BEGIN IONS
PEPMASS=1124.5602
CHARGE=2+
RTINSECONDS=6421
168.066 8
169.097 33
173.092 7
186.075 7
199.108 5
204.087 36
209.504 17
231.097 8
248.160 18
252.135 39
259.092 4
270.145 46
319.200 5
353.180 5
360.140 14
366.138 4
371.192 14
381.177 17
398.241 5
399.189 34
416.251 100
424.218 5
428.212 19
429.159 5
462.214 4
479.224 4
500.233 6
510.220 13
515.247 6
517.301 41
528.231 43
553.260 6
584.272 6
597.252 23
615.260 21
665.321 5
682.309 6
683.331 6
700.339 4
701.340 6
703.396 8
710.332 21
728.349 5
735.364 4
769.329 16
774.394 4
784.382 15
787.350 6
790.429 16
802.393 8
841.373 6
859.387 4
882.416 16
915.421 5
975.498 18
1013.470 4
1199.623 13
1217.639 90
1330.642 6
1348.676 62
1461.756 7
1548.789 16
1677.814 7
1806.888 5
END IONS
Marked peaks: [(248.160, "y2"), (319.200, "y3"), (416.251, "y4"), (517.301, "y5"), (703.396, "y7"), (790.429, "y8"), (1217.639, "y12"), (1348.676, "y13"), (1461.756, "y14"), (1548.789, "y15"), (1677.814, "y16"), (1806.888, "y17"), (173.092, "b2"), (270.145, "b3"), (787.350, "b8"), (1330.642, "b13"), (398.241, "y4-H2O"), (1199.623, "y12-H2O"), (252.135, "b3-H2O"), (424.218, "b5-H2O"), (553.260, "b6-H2O"), (682.309, "b7-H2O"), (769.329, "b8-H2O"), (882.416, "b9-H2O"), (1013.470, "b10-H2O"), (169.097, "PA internal"), (199.108, "TP internal"), (231.097, "TE internal"), (259.092, "EE internal"), (360.140, "TEE internal"), (371.192, "TPAT internal"), (399.189, "PATE internal"), (428.212, "PTTQ internal"), (515.247, "PTTQS internal"), (528.231, "PATEE internal"), (615.260, "PATEES internal")]
ID: ATPATEESIMPTTQSSVTPATK (prob. 0.99)
Mods: none | Formula: C94H158N24O37S | Precursor mass error: +5.2 ppm | Share of listed intensity explained: 74% | Cleavages seen: 15 of 21 | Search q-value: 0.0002 | Residues whose order the peaks leave open: A1-T2, A4-T5, P11-T13, S16-V17, T21-K22

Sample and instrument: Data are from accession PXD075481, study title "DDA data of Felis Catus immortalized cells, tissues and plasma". The sample derives from Felis catus. The proteins were cleaved with trypsin. Which instrument and fragmentation? Q Exactive HF and HCD.